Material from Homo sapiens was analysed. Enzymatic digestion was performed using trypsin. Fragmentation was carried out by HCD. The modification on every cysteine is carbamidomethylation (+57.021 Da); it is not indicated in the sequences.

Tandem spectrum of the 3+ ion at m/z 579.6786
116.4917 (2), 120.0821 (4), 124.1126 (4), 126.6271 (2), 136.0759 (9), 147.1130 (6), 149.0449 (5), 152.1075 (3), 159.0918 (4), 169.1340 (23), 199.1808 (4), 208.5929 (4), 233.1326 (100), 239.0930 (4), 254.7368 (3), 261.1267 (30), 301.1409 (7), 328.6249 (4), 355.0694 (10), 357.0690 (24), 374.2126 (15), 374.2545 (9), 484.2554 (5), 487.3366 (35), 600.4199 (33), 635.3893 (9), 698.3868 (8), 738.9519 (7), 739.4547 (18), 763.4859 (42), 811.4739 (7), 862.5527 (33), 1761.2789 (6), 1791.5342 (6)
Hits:
1. M[Oxidation]IITTWIVYILARK | 99%
Modified residues: oxidation on M1; Theoretical neutral mass: 1736.0059 Da; Error: +4.6 ppm; Bonds covered: 8 of 13; Source protein: Spermatogenesis-associated protein 19, mitochondrial (SPATA19, Q7Z5L4); Protein's organism: Homo sapiens; Measured neutral mass: 1736.014 Da; Stretches of unproven order: M1-I2, T4-I7, A12-R13
Fragment ions:
116.4917 2 ?
120.0821 4 ?
124.1126 4 ?
126.6271 2 ?
136.0759 9 Imm-Y
147.1130 6 y(1)
149.0449 5 ?
152.1075 3 ?
159.0918 4 Imm-W
169.1340 23 ?
199.1808 4 ?
208.5929 4 ?
233.1326 100 a(2)
239.0930 4 ?
254.7368 3 ?
261.1267 30 b(2)
301.1409 7 ?
328.6249 4 ?
355.0694 10 ?
357.0690 24 ?
374.2126 15 b(3)
374.2545 9 y(3)
484.2554 5 ?
487.3366 35 y(4)
600.4199 33 y(5)
635.3893 9 ?
698.3868 8 b(6)-CH4SO
738.9519 7 y(12)^2
739.4547 18 ?
763.4859 42 y(6)
811.4739 7 b(7)-CH4SO
862.5527 33 y(7)
1761.2789 6 ?
1791.5342 6 ?